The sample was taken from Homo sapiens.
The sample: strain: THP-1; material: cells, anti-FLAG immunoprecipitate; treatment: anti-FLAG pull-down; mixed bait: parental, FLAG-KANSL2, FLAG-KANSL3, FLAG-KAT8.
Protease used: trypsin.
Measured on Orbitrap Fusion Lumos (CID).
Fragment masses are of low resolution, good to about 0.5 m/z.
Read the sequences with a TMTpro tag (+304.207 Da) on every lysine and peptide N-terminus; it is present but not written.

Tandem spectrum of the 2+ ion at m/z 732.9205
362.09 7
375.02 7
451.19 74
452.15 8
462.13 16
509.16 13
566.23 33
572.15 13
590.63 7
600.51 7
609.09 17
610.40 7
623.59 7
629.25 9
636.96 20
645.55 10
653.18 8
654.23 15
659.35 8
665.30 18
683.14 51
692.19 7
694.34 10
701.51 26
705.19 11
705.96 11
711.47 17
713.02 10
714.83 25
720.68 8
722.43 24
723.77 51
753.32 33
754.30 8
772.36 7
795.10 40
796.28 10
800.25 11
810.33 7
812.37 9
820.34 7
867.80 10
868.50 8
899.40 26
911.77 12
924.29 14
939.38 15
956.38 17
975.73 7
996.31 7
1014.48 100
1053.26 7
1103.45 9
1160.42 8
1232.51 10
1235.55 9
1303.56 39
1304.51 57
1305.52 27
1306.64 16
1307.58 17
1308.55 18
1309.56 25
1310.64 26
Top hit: GFGSFVDK (99%)
PTMs: only the fixed ones; Formula: C56[13C]14H107N11[15N]4O18; Calculated mass: 1463.8270 Da; Matched intensity: 35%; Cleavages seen: 5 of 7
Labelled peaks:
362.09 7 b1
375.02 7 ?
451.19 74 y1
452.15 8 y1 iso1
462.13 16 ?
509.16 13 b2
566.23 33 y2 or b3
572.15 13 ?
590.63 7 ?
600.51 7 ?
609.09 17 ?
610.40 7 ?
623.59 7 ?
629.25 9 ?
636.96 20 ?
645.55 10 ?
653.18 8 b4
654.23 15 ?
659.35 8 ?
665.30 18 y3
683.14 51 ?
692.19 7 ?
694.34 10 ?
701.51 26 ?
705.19 11 ?
705.96 11 ?
711.47 17 ?
713.02 10 ?
714.83 25 ?
720.68 8 ?
722.43 24 ?
723.77 51 precursor-H2O^2+
753.32 33 ?
754.30 8 ?
772.36 7 a5
795.10 40 ?
796.28 10 ?
800.25 11 b5
810.33 7 ?
812.37 9 y4
820.34 7 ?
867.80 10 ?
868.50 8 ?
899.40 26 y5 or b6
911.77 12 ?
924.29 14 ?
939.38 15 y6-NH3
956.38 17 y6
975.73 7 ?
996.31 7 b7-H2O
1014.48 100 b7
1053.26 7 ?
1103.45 9 y7
1160.42 8 ?
1232.51 10 ?
1235.55 9 ?
1303.56 39 ?
1304.51 57 ?
1305.52 27 ?
1306.64 16 ?
1307.58 17 ?
1308.55 18 ?
1309.56 25 ?
1310.64 26 ?